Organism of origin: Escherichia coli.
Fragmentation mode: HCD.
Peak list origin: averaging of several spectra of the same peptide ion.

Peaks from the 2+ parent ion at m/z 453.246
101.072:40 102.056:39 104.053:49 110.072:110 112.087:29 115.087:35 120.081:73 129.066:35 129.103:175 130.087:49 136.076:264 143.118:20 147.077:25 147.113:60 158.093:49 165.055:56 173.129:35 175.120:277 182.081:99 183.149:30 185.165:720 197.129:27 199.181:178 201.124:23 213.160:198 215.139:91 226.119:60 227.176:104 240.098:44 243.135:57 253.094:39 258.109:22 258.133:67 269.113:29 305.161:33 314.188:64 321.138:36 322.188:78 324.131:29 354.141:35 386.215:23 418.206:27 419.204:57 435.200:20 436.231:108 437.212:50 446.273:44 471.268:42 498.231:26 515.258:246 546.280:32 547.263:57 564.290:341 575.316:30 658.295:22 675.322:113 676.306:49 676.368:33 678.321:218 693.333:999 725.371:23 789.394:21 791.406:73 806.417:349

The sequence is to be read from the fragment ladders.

Precursor neutral mass is 904.477 Da (m/z 453.246, charge state 2+).

The y-ion series, read from the C-terminus, with a start of 19.018 (water plus a proton):
y1 175.120: +156.102 = R
y2 322.188: +147.068 = F
y3 436.231: +114.043 = N
y4 564.290: +128.059 = Q
y5 693.333: +129.043 = E
y6 806.417: +113.084 = L/I
Subtracting the last y ion from MH+: 99.07 = V

The matching peptide is VLEQNFR; 904.477 Da is its calculated mass. These steps cannot tell L from I.

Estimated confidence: high, 99%
Matched peaks: y1 (175.120), y2 (322.188), y3 (436.231), y4 (564.290), y5 (693.333), y6 (806.417), b2 (213.160), y1-NH3 (158.093), y2-NH3 (305.161), y3-NH3 (419.204), y4-H2O (546.280), y4-NH3 (547.263), y5-H2O (675.322), y5-NH3 (676.306), y6-NH3 (789.394), a2 (185.165), internal LE-CO (215.139), internal EQ-H2O (240.098), internal LE (243.135), internal EQ (258.109), Imm-Q (101.072), Imm-E (102.056), Imm-R-NH3 (112.087), Imm-F (120.081)